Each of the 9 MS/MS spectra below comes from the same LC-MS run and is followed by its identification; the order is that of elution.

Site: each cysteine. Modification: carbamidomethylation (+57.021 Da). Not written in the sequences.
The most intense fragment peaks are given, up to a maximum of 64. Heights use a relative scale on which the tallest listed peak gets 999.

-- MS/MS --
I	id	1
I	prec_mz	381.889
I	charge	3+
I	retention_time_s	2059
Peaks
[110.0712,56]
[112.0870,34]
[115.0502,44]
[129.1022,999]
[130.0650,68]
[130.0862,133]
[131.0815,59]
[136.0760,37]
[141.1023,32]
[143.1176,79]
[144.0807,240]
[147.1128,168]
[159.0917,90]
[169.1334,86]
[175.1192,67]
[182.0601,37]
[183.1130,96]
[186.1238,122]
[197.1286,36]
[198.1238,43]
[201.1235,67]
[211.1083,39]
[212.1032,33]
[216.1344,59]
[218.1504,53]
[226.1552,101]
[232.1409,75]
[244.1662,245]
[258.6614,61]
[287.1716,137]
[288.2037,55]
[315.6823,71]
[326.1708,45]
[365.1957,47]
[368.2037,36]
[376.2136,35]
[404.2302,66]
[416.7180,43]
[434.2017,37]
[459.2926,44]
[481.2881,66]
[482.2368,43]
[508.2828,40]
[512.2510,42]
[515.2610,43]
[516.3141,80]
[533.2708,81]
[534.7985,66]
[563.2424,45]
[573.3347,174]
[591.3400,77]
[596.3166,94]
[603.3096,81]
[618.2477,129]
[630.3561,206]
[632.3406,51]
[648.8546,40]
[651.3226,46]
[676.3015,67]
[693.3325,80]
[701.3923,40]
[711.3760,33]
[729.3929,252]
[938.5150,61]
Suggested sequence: KTGKPVEWAK (almost certain, 99%)
Peak labels: 129.1022: y1-18, 130.0862: y1-17, 147.1128: y1, 159.0917: immonium W, 201.1235: y2-17, 218.1504: y2, 287.1716: b3, 326.1708: int(PVE), 376.2136: precursor-17^3, 404.2302: y3, 508.2828: y9^2, 512.2510: int(PVEW), 515.2610: y4-18, 533.2708: y4, 632.3406: y5, 711.3760: y6-18, 729.3929: y6

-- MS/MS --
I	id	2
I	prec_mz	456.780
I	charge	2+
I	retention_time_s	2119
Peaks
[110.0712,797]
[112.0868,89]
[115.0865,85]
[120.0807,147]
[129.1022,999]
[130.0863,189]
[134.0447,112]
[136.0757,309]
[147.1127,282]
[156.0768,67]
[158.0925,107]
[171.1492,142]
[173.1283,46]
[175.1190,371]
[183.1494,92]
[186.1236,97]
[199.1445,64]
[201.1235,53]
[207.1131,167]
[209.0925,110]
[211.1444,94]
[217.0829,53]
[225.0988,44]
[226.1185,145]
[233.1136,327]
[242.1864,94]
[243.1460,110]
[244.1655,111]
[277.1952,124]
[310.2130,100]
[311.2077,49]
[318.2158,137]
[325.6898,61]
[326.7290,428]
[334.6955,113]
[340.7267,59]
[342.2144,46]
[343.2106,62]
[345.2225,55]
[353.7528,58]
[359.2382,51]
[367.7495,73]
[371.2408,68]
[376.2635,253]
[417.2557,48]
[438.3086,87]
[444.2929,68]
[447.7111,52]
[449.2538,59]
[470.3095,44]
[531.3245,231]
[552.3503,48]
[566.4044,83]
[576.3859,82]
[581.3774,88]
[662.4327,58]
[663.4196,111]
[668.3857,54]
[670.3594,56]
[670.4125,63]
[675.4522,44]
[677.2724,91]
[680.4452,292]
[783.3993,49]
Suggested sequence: NKKPIVVD (highly likely, 95%)
Peptide ends: one end was not made by the enzyme
Peak labels: 134.0447: y1, 226.1185: b2-17, 233.1136: y2, 243.1460: b2, 340.7267: b6^2, 371.2408: b3, 581.3774: b5, 662.4327: b6-18, 663.4196: b6-17, 670.4125: y6, 680.4452: b6

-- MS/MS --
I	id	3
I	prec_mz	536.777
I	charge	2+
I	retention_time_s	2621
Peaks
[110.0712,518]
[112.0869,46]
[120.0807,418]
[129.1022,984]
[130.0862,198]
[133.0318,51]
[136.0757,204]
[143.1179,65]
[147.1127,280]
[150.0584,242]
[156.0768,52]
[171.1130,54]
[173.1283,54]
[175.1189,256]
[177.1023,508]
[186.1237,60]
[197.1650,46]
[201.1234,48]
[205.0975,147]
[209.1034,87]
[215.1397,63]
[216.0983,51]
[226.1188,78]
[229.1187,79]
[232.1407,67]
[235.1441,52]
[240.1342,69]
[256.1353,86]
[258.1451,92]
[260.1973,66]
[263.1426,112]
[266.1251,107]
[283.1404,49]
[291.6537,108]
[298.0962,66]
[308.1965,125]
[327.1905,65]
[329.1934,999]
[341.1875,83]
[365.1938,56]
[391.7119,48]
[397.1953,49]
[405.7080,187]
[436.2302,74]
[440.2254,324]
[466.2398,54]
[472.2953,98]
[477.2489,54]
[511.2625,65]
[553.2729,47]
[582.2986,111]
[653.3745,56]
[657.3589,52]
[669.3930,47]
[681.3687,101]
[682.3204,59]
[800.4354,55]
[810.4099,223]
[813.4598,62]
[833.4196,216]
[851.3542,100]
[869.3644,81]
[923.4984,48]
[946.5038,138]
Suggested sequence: KSSAHAVELM (almost certain, 98%)
Peptide ends: one end was not made by the enzyme
Peak labels: 110.0712: immonium H, 150.0584: y1, 256.1353: b5^2, 263.1426: y2, 283.1404: b6-17^2, 291.6537: b6^2, 341.1875: b7^2, 397.1953: b8-17^2, 405.7080: b8^2, 511.2625: b5, 582.2986: b6, 653.3745: a7, 681.3687: b7, 810.4099: b8, 923.4984: b9

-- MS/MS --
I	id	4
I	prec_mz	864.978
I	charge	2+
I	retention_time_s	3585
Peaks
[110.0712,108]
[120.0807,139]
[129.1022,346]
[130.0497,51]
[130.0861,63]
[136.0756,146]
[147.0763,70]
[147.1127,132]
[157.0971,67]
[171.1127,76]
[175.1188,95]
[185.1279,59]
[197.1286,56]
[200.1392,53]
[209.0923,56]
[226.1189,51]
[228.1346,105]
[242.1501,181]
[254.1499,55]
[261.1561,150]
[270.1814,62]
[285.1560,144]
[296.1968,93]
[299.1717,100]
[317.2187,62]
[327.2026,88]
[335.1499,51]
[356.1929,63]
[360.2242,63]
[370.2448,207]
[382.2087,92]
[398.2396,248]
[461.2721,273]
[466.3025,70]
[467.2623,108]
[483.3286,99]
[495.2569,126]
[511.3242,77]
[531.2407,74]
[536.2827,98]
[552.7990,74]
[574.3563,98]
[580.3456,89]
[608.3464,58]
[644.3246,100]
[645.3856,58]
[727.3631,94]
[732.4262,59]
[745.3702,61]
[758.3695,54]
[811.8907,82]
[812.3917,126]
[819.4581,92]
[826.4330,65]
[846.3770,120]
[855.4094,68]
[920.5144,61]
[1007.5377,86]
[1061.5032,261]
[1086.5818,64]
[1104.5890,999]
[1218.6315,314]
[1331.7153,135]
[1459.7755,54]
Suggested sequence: GVLGALNPSTSSAITVNK (almost certain, 99%)
Peptide ends: one end was not made by the enzyme
Peak labels: 129.1022: a2, 130.0861: y1-17, 147.1127: y1, 157.0971: b2, 171.1127: int(LG), 185.1279: int(AL), 200.1392: int(LN-28), 228.1346: int(LN), 242.1501: int(LGA), 261.1561: y2, 270.1814: b3, 299.1717: int(ALN), 327.2026: b4, 356.1929: int(GALN), 360.2242: y3, 370.2448: a5, 398.2396: b5, 461.2721: y4, 483.3286: a6, 511.3242: b6, 531.2407: int(PSTSSA), 552.7990: y11^2, 574.3563: y5, 608.3464: b7-17, 732.4262: y7, 819.4581: y8, 1007.5377: y10, 1086.5818: y11-18, 1104.5890: y11, 1218.6315: y12, 1331.7153: y13, 1459.7755: y15

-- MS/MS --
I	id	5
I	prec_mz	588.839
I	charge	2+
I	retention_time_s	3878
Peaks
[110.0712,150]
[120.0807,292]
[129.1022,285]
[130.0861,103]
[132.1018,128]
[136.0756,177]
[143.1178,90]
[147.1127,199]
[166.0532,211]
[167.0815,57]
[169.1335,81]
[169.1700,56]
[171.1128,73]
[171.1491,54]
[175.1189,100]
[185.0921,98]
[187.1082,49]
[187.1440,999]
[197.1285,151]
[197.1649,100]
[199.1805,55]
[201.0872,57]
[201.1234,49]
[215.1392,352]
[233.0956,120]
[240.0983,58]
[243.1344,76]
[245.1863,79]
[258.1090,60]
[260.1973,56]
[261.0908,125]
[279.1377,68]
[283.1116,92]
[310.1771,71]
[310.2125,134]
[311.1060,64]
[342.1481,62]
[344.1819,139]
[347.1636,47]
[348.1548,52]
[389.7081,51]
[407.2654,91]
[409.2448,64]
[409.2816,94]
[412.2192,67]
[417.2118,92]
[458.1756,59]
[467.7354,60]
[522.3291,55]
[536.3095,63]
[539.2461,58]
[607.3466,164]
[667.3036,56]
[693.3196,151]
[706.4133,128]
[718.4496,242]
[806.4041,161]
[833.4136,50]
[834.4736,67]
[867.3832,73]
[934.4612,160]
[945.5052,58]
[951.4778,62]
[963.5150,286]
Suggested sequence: EMVVPVIVYK (highly likely, 95%)
Peptide ends: one end was not made by the enzyme
Peak labels: 129.1022: y1-18, 130.0861: y1-17, 136.0756: immonium Y, 147.1127: y1, 233.0956: a2, 261.0908: b2, 310.1771: y2, 342.1481: b3-18, 409.2448: y3, 522.3291: y4, 718.4496: y6

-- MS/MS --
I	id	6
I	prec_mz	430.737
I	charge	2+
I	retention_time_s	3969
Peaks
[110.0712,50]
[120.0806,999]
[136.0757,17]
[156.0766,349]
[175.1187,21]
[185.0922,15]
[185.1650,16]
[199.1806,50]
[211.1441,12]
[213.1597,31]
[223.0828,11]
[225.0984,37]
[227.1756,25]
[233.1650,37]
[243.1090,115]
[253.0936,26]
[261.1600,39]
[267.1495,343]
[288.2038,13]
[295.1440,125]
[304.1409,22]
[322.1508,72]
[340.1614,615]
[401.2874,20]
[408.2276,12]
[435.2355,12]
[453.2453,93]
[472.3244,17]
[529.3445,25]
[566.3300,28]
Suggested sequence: FFLIPSH (almost certain, 98%)
Peptide ends: one end was not made by the enzyme
Peak labels: 110.0712: immonium H, 120.0806: immonium F, 156.0766: y1, 185.0922: int(PS), 199.1806: int(LI-28), 211.1441: int(IP), 225.0984: y2-18, 227.1756: int(LI), 233.1650: int(FL-28), 243.1090: y2, 261.1600: int(FL), 267.1495: a2, 295.1440: b2, 322.1508: y3-18, 340.1614: y3, 408.2276: b3, 435.2355: y4-18, 453.2453: y4, 566.3300: y5

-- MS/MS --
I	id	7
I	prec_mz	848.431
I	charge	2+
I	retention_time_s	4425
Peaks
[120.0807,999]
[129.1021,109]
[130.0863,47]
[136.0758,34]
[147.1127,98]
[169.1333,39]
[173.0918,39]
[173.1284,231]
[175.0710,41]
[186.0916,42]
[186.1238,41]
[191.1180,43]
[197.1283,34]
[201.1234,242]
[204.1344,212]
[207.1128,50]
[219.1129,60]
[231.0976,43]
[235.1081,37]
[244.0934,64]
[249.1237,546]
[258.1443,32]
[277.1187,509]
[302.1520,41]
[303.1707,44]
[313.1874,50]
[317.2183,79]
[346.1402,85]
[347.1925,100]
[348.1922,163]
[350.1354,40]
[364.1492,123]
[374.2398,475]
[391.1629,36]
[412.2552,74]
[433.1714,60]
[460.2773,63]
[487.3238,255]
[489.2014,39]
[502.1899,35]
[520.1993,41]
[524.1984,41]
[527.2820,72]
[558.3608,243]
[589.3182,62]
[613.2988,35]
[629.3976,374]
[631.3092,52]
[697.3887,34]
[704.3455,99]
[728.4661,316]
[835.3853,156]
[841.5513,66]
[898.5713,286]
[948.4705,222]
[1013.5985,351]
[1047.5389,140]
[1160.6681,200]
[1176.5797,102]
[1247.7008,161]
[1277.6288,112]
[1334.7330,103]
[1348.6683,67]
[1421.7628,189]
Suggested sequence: SLFATEVLMDELAEK (almost certain, 99%)
Peptide ends: one end was not made by the enzyme
Peak labels: 120.0807: immonium F, 129.1021: y1-18, 130.0863: y1-17, 147.1127: y1, 173.1284: a2, 201.1234: b2, 258.1443: y2-18, 347.1925: y3, 348.1922: b3, 460.2773: y4, 489.2014: int(LMDE), 589.3182: y5, 631.3092: b6-18, 704.3455: y6, 835.3853: y7, 948.4705: y8, 1047.5389: y9, 1176.5797: y10, 1277.6288: y11, 1348.6683: y12

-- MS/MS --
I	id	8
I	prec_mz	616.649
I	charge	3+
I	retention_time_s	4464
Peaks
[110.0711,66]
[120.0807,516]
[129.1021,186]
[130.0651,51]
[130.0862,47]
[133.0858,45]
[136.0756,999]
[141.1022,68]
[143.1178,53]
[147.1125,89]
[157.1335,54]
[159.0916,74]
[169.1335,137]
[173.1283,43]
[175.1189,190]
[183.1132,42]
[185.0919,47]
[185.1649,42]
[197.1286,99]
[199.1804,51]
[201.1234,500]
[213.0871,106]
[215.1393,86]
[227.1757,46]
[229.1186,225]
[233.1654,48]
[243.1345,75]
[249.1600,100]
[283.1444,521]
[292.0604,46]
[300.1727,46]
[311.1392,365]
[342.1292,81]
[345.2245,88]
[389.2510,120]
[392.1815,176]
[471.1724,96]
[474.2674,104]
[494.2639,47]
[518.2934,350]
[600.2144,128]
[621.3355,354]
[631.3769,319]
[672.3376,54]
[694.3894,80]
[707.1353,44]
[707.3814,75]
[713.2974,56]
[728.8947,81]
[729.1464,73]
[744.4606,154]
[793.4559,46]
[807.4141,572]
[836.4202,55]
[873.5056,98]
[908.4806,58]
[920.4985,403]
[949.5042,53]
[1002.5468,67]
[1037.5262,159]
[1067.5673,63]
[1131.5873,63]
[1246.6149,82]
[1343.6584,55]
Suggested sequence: DIYIPN[+0.9840]EEELIETLR (highly likely, 90%)
Peak labels: 136.0756: immonium Y, 175.1189: y1, 201.1234: a2, 229.1186: b2, 342.1292: int(PN[+0.9840]E), 389.2510: y3, 392.1815: b3, 471.1724: int(PN[+0.9840]EE), 518.2934: y4, 600.2144: int(PN[+0.9840]EEE), 631.3769: y5, 672.3376: y11^2, 713.2974: int(PN[+0.9840]EEEL), 744.4606: y6, 873.5056: y7, 1002.5468: y8, 1131.5873: y9, 1246.6149: y10, 1343.6584: y11

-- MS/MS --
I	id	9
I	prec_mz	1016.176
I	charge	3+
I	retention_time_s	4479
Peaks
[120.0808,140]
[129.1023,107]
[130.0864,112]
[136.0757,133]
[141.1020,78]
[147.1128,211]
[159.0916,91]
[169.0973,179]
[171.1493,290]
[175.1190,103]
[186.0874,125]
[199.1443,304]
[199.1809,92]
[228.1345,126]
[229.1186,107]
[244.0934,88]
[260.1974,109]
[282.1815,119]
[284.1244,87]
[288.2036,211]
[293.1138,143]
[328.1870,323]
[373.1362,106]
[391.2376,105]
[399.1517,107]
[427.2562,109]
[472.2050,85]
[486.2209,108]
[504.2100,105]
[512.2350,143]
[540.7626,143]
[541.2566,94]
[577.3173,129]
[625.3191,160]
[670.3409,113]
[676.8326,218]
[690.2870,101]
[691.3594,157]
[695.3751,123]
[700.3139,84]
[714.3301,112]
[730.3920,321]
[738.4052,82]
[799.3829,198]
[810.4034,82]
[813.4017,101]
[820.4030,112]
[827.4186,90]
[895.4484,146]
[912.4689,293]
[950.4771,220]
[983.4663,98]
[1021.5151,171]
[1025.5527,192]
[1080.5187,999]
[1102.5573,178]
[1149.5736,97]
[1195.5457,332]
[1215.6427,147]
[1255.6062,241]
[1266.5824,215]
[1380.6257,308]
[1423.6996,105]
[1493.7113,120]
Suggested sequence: IVEVNEELIDDPALLNADPYENWMIK selected as M+3 (almost certain, 99%)
Peak labels: 129.1023: y1-18, 130.0864: y1-17, 136.0757: immonium Y, 147.1128: y1, 159.0916: immonium W, 260.1974: y2, 282.1815: int(PAL), 284.1244: int(DPA), 328.1870: int(VEV), 373.1362: int(NEE), 391.2376: y3, 399.1517: int(DDPA), 472.2050: int(EVNE), 486.2209: int(NEEL), 504.2100: int(PYEN), 540.7626: y8^2, 577.3173: y4, 690.2870: int(PYENW), 691.3594: y5, 813.4017: b7, 820.4030: y6, 983.4663: y7, 1080.5187: y8, 1195.5457: y9, 1266.5824: y10, 1380.6257: y11, 1493.7113: y12

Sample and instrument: Proteins were cut into peptides with trypsin. Spectra were recorded on Orbitrap Exploris 480 using HCD fragmentation.